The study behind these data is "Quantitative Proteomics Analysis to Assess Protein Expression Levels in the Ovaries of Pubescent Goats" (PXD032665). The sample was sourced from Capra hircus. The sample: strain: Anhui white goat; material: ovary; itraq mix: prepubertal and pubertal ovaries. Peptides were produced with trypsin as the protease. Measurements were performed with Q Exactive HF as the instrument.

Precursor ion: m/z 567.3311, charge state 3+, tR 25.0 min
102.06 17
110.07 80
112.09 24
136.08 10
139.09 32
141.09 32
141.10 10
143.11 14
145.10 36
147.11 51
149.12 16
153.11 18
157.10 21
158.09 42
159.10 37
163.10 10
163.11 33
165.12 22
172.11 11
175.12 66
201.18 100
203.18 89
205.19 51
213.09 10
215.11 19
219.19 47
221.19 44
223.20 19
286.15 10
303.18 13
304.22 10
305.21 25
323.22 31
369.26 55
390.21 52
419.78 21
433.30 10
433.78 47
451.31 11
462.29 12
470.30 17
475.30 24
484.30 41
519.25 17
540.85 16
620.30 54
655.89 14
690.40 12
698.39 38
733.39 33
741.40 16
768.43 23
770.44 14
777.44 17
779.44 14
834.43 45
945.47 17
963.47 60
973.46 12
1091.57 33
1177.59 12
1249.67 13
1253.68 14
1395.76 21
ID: [+304.2054]-K[+304.2054]ETITESAGR
Conf.: almost certain, 99%
Modified residues: an iTRAQ 8-plex tag on the N-terminus and an iTRAQ 8-plex tag on K1 | Elemental formula: C58[13C]14H126N20[15N]2O24 | Cleavages seen: 8 of 9 | Measured neutral mass: 1698.971 Da
Labelled peaks: 175.12 y1+ | 303.18 y3+ | 390.21 y4+ | 519.25 y5+ | 620.30 y6+ | 733.39 y7+ | 834.43 y8+ | 963.47 y9+ | 369.26 b1++ | 433.78 b2++ | 484.30 b3++ | 540.85 b4++ | 655.89 b6++ | 158.09 y1-NH3+ | 215.11 y2-NH3+ | 286.15 y3-NH3+ | 945.47 y9-H2O+ | 475.30 b3-H2O++ | 690.40 b7-H2O++ | 102.06 Imm-E | 112.09 Imm-R-NH3